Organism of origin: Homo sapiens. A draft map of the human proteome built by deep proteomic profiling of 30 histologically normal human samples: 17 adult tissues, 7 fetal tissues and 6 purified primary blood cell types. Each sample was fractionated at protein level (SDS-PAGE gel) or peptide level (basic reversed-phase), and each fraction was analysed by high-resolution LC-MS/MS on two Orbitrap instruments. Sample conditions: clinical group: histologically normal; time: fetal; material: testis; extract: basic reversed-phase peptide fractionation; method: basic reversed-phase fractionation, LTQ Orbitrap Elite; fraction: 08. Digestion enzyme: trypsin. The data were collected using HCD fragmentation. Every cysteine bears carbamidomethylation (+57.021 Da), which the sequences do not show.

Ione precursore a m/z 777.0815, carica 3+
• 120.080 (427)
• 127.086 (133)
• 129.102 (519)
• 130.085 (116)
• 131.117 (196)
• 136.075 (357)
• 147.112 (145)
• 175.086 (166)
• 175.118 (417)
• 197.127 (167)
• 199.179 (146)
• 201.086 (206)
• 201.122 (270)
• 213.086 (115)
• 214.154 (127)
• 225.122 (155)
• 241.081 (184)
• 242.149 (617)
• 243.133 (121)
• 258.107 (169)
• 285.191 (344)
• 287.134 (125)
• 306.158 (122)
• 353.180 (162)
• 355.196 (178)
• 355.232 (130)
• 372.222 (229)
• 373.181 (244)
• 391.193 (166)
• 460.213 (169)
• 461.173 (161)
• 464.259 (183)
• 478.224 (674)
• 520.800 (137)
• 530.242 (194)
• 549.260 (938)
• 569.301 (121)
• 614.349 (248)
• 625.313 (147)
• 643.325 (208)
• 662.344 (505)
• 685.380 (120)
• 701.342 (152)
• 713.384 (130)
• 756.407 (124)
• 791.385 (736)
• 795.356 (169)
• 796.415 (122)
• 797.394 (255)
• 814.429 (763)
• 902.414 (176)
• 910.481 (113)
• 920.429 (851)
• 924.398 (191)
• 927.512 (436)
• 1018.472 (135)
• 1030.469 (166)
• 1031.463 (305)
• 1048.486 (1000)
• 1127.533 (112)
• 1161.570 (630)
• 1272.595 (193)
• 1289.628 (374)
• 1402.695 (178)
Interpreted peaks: a(1) 129.102, y(1) 175.118, EA internal 201.086, SL internal 201.122, LQ-CO internal 214.154, LE-H2O internal 225.122, LQ internal 242.149, LE internal 243.133, QE internal 258.107, b(2) 285.191, y(2)-NH3 287.134, b(3)-NH3 355.196, ILQ internal 355.232, b(3) 372.222, y(3)-H2O 373.181, y(3) 391.193, y(4)-H2O 460.213, b(8)^2+ 464.259, y(4) 478.224, b(9)^2+ 520.800, y(5) 549.260, b(5) 614.349, y(6) 662.344, b(6) 685.380, y(7) 791.385, b(7)-H2O 796.415, b(7)-NH3 797.394, b(7) 814.429, y(8)-H2O 902.414, b(8)-NH3 910.481, y(8) 920.429, b(8) 927.512, y(9)-H2O 1030.469, y(9)-NH3 1031.463, y(9) 1048.486, y(10) 1161.570, y(11)-NH3 1272.595, y(11) 1289.628
Top candidate: (carb)-LKSLEAEILQLQEELASSER
Chance of being right: 99%
Mods: carbamylation on the N-terminus; Molecular formula: C99H169N27O37; Share of listed intensity explained: 75%; Species: Homo sapiens; Observed mass: 2328.223 Da